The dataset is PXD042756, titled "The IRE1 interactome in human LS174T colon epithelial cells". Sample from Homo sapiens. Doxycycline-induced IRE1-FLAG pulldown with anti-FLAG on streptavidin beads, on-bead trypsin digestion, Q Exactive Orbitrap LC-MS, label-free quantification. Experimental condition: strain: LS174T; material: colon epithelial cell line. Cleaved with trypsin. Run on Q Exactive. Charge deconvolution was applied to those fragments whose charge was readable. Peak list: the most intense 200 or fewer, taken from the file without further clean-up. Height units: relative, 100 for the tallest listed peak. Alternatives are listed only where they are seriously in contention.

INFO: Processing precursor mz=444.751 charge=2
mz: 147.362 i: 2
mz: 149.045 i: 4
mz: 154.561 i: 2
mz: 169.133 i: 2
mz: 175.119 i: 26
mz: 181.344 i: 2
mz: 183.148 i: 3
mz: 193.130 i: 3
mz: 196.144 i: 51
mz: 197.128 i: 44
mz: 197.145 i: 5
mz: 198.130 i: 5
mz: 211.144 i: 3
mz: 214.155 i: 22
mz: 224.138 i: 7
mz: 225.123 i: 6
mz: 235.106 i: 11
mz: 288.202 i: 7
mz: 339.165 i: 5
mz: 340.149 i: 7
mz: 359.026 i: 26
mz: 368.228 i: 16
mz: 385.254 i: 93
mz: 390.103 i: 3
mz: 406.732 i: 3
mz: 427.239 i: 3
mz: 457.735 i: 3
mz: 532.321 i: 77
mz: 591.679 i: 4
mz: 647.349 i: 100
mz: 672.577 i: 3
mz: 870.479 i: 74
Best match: QIDFPLR
Estimated probability: 0.99
Lower-ranked matches: nothing close
PTMs: none; Molecular formula: C41H65N11O11; Explained intensity: 60%; Protein match: Insulin-like growth factor 2 mRNA-binding protein 2 (IGF2BP2, Q9Y6M1); Observed mass: 887.487 Da
Peak annotations:
647.35: y5
385.25: y3
532.32: y4
175.12: y1
214.16: a2
368.23: y3-NH3
224.14: b2-H2O
288.20: y2
340.15: b3-NH3
225.12: b2-NH3
339.17: b3-H2O
183.15: int. PL-CO
211.14: int. PL